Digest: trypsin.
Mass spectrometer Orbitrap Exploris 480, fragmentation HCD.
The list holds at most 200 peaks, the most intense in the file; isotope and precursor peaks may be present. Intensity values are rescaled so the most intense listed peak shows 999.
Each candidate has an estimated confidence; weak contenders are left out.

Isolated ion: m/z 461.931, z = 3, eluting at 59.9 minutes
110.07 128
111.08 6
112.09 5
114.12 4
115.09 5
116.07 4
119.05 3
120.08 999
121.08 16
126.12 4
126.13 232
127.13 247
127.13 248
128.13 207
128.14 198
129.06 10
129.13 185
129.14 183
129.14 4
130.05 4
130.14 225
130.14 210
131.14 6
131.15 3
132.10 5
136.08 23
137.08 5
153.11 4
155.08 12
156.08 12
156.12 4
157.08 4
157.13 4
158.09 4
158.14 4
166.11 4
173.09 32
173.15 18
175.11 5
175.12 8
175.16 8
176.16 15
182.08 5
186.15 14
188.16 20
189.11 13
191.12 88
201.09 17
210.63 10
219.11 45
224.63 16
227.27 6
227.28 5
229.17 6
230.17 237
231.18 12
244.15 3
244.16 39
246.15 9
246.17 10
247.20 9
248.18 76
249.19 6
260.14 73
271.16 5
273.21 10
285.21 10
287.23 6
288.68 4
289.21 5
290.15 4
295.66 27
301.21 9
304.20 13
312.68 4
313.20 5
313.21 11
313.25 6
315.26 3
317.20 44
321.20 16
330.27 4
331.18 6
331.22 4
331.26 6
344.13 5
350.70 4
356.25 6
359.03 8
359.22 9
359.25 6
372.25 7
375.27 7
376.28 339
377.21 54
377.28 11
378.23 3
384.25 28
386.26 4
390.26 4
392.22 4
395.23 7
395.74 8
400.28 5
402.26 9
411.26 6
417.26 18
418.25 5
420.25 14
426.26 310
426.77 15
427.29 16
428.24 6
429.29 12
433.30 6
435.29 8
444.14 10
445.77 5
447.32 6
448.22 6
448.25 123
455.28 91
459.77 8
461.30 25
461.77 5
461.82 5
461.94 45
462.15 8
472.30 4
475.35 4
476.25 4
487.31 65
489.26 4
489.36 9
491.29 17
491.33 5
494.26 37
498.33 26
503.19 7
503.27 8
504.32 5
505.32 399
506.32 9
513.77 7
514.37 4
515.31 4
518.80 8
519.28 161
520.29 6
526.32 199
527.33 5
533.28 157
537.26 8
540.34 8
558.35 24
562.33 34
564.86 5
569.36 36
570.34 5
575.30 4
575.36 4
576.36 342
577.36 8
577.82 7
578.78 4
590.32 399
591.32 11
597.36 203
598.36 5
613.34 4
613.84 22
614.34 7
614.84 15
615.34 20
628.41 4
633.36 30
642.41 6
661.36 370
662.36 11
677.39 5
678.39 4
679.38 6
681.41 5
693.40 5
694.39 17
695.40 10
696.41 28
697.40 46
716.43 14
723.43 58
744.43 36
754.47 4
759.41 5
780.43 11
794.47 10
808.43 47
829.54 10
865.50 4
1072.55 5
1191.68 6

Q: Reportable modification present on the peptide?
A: Yes, it has a TMT 6/10/11-plex tag on the N-terminus, oxidation on M1 and a TMT 6/10/11-plex tag on K9.

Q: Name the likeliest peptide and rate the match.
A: [+229.1629]-M[+15.9949]AAAAFAEK[+229.1629]
Confidence: secure
Competing matches: none

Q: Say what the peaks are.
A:
imm. F	120.08
imm. F isotope	121.08
reporter	126.12
reporter	126.13
reporter	127.13
reporter	127.13
reporter	128.13
reporter	128.14
reporter	129.13
reporter	129.14
reporter	129.14
reporter	130.14
reporter	130.14
reporter	131.14
reporter	131.15
int(AE-CO)	173.09
int(AF-CO)	191.12
int(AE)	201.09
int(AF)	219.11
cleaved tag	230.17
cleaved tag isotope	231.18
y2-H2O++	244.16
y3++	288.68
int(AAF)	290.15
y1-NH3	359.25
y1	376.28
b1	377.21
y1 isotope	377.28
b2-CH4SO	384.25
a2	420.25
b2	448.25
b3-CH4SO	455.28
y7-H2O++	459.77
y2-H2O	487.31
a3	491.29
y2	505.32
y2 isotope	506.32
b3	519.28
b3 isotope	520.29
b4-CH4SO	526.32
b4-CH4SO isotope	527.33
y3-H2O	558.35
a4	562.33
y3	576.36
y3 isotope	577.36
b4	590.32
b4 isotope	591.32
b5-CH4SO	597.36
b5-CH4SO isotope	598.36
a5	633.36
b5	661.36
b5 isotope	662.36
y4	723.43
b6-CH4SO	744.43
a6	780.43
y5	794.47
b6	808.43
y6	865.50

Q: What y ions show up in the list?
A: y1, y2, y3, y4, y5 and y6.

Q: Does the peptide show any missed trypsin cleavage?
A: It has none.

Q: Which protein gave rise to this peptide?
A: PRELI domain containing protein 3B (PRELID3B, Q9Y3B1), residues 186 to 194.